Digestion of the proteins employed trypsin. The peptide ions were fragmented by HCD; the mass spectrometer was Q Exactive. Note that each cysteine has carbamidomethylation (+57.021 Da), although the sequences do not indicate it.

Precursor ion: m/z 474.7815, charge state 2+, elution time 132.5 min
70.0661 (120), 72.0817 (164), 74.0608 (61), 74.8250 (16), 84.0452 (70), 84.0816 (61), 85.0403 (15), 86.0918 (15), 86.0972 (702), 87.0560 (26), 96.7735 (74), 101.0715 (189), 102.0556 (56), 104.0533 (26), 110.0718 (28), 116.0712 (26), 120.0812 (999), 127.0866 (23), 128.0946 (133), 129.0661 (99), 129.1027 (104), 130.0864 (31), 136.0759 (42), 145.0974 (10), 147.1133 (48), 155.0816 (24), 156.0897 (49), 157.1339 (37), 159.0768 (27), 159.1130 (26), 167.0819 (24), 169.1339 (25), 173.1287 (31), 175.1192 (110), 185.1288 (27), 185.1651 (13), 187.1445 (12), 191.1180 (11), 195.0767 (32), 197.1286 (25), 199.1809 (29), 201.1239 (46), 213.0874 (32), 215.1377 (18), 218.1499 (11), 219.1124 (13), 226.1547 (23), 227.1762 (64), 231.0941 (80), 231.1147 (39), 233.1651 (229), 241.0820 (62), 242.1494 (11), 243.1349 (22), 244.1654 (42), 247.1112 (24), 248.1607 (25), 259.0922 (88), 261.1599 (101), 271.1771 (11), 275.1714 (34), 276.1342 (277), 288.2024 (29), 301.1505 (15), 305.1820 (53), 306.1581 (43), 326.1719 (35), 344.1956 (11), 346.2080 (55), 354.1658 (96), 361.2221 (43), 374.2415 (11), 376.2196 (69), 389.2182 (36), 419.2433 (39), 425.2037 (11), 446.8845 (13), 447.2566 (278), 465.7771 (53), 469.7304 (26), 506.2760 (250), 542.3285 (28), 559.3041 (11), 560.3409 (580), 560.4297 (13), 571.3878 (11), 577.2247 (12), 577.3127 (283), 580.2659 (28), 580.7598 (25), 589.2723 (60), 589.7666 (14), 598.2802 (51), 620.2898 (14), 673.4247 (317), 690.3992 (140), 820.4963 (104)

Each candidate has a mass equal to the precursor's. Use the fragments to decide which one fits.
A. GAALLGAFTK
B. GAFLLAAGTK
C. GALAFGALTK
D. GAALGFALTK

The peptide is GAFLLAAGTK (B).

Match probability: 99%
Matched peaks:
y1+	147.11
y2+	248.16
y3+	305.18
y4+	376.22
y5+	447.26
y6+	560.34
y7+	673.42
y8+	820.50
b2+	129.07
b3+	276.13
b4+	389.22
y1-H2O+	129.10
y1-NH3+	130.09
y6-H2O+	542.33
a2+	101.07
a4+	361.22
prec-H2O++	465.78
internal LA-CO	157.13
internal GT	159.08
internal LA	185.13
internal AF-CO	191.12
internal LL-CO	199.18
internal AF	219.11
internal LL	227.18
internal FL-CO	233.17
internal FL	261.16
internal AAGT	301.15
internal FLL	374.24
Imm-T	74.06
Imm-K-NH3	84.08
Imm-L/I	86.10
Imm-F	120.08